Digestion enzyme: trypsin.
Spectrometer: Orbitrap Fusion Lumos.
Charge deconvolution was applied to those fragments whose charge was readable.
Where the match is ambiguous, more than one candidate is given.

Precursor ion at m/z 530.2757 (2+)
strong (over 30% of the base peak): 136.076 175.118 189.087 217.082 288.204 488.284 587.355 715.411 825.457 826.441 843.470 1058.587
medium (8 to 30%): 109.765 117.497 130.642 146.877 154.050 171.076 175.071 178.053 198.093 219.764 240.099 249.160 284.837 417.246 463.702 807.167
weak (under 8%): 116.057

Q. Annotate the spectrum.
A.
* 175.118 = y1
* 288.204 = y2
* 417.246 = y3
* 488.284 = y4
* 587.355 = y5
* 715.411 = y6
* 843.470 = y7
* 217.082 = b2
* 825.457 = y7-18
* 826.441 = y7-17
* 189.087 = a2

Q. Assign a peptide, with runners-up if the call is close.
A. SEQQVAEIR (very high)

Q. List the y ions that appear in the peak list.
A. y1, y2, y3, y4, y5, y6 and y7.

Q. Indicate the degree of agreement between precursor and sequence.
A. We calculate m/z 530.2751, so the error is +1.1 ppm.

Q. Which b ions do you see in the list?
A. b2.